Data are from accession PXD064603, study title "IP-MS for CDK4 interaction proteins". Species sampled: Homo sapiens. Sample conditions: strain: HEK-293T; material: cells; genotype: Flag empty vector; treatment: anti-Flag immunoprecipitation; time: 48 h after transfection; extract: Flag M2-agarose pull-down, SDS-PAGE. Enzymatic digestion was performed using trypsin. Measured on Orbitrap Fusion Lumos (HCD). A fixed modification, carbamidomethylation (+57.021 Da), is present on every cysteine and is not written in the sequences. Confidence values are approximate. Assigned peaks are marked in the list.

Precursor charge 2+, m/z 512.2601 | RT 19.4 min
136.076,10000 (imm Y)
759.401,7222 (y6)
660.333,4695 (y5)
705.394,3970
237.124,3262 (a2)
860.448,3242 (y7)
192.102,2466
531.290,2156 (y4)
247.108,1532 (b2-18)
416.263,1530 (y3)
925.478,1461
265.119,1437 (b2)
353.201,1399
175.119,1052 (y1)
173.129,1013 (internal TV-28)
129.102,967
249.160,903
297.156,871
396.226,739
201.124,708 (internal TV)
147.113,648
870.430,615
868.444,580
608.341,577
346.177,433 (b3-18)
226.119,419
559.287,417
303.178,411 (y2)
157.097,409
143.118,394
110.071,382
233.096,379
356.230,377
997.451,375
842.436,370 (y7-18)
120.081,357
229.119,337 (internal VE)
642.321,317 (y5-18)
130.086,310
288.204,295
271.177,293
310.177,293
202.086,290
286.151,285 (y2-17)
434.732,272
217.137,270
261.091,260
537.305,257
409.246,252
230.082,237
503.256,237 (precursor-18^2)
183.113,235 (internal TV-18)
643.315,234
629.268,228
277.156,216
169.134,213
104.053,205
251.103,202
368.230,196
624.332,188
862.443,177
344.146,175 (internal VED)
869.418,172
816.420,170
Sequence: YTVEDIQR
Certainty: 99%
Modified residues: none | Elemental formula: C44H70N12O16 | Theoretical neutral mass: 1022.5033 Da | Share of listed intensity explained: 63% | Cleavages seen: 7 of 7 | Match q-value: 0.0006 | Protein's organism: Homo sapiens | Precursor neutral mass: 1022.506 Da